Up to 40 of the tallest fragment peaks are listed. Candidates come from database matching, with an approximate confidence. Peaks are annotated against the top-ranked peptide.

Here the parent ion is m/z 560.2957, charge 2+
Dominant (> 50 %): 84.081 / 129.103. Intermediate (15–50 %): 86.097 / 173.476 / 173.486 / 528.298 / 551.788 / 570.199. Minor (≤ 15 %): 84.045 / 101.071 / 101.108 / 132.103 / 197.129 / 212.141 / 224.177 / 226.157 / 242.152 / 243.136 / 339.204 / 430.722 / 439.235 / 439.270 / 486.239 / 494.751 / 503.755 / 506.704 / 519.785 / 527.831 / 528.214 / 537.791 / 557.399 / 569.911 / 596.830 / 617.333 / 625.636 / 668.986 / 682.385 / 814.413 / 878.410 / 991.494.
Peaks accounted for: 132.103 is y1 | 617.333 is y5 | 878.410 is y7 | 991.494 is y8 | 430.722 is b7(2+) | 494.751 is b8(2+) | 242.152 is y2-H2O | 243.136 is y2-NH3 | 814.413 is y7-CH4SO | 224.177 is b2-H2O | 339.204 is b3-NH3 | 439.270 is b4-CH4SO | 486.239 is b4-NH3 | 101.108 is a1 | 528.298 is parent-CH4SO(2+) | 551.788 is parent-NH3(2+) | 84.045 is imm. Q-NH3 | 84.081 is imm. K-NH3 | 86.097 is imm. L/I | 101.071 is imm. Q
Shortlist:
  KLNM[+15.9949]KDNQL	high, 99%
Chemical formula: C46H82N14O16S
Bonds covered: 5 of 8
Source protein: Leucine-rich repeat protein SHOC-2 (SHOC2, Q9UQ13)
Taxon: Homo sapiens
Order not shown by the fragments: N3-M4, K5-N7

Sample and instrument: The origin of the sample is Homo sapiens. The study characterises the HLA class I immunopeptidome of an Ewing sarcoma cell line expressing HLA-A*02:01 to find presented epitopes of the tumour-associated antigen LOXHD1. Cells were analysed before and after interferon gamma exposure, and the eluted peptides were fractionated into pools before LC-MS. The sample: run type: fraction series; strain: SK-N-MC expressing HLA-A*02:01; material: cells; health: Ewing sarcoma; treatment: interferon gamma; dose: 100 IU/mL; time: 24 h; extract: HLA class I peptides (bb7.2 immunoprecipitation); fraction: 4. Peptides analyzed as is, no protease digest. The peptide ions were fragmented by HCD; the mass spectrometer was Orbitrap Fusion.